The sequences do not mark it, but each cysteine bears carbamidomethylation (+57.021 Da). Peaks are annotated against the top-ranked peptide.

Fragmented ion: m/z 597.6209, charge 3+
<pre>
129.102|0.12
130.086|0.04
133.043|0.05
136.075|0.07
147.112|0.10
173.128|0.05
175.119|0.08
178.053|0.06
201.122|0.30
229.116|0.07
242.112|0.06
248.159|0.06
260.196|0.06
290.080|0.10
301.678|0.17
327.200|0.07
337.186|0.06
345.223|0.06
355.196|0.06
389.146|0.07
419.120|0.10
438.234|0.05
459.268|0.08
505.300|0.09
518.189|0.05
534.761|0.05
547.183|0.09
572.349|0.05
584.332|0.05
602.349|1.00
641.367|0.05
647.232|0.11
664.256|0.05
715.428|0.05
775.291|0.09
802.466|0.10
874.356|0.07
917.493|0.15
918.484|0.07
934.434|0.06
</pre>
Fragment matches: y1 +K at 147.112; y2 +T at 248.159; y5 +GSI at 505.300; y6 +P at 602.349; y6²⁺ at 301.678; y7 +L at 715.428; y8 +S at 802.466; y9 +N(deam) at 917.493; b2 +DI at 229.116; b3 +C at 389.146; b4 +E at 518.189; b5 +E at 647.232; b6 +Q at 775.291; b7 +V at 874.356; y1-H2O at 129.102; y1-NH3 at 130.086; y6-H2O at 584.332; a2 at 201.122; internal PGS at 242.112; internal CE at 290.080; internal SLPG at 355.196; internal CEE at 419.120; internal CEEQ at 547.183; Imm-C(cam) at 133.043
Candidate: DICEEQVN(deam)SLPGSITK (high)
Chemical formula: C74H123N19O30S
Mass error: +0.3 ppm
Share of listed intensity explained: 77%
Bonds covered: 12 of 15
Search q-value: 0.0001
Protein: Complement C3 (C3, P01024)
Protein's organism: Homo sapiens
Order not shown by the fragments: D1-I2, G12-I14

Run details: Species sampled: Homo sapiens. Conditions of this sample: material: depleted plasma; time: baseline; treatment: none (pre-treatment); clinical group: axial spondyloarthritis, non-responder. Protease used: trypsin. The data come from Q Exactive HF.